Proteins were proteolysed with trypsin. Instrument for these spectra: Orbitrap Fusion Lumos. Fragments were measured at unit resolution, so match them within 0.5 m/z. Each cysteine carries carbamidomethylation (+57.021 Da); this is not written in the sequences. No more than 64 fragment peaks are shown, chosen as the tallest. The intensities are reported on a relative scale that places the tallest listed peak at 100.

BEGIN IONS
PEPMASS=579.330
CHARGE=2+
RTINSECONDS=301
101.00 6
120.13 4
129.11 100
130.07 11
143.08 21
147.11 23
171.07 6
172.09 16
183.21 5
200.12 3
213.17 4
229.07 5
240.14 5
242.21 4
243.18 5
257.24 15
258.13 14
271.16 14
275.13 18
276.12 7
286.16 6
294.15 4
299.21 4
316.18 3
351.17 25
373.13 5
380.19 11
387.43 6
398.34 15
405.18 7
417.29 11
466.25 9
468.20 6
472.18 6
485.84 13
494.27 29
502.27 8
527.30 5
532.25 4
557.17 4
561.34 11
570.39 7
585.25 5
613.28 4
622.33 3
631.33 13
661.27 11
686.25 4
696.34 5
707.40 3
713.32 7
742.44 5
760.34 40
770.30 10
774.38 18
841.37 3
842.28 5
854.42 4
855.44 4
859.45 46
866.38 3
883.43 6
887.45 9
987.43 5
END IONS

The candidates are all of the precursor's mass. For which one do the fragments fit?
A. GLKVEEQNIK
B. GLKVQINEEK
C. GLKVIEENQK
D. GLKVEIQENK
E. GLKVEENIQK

Which one? E, GLKVEENIQK. Matched b and y ions by option: 12 for A, 11 for B, 10 for C, 11 for D and 15 for E.

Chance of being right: 99%
Peak annotations: 147.11 is y1 | 275.13 is y2 | 502.27 is y4 | 631.33 is y5 | 316.18 is y5++ | 760.34 is y6 | 859.45 is y7 | 494.27 is y8++ | 171.07 is b2 | 299.21 is b3 | 398.34 is b4 | 527.30 is b5 | 770.30 is b7 | 883.43 is b8 | 129.11 is y1-H2O | 257.24 is y2-H2O | 613.28 is y5-H2O | 841.37 is y7-H2O | 380.19 is b4-H2O | 866.38 is b8-NH3 | 143.08 is a2 | 271.16 is a3 | 855.44 is a8 | 570.39 is prec-H2O++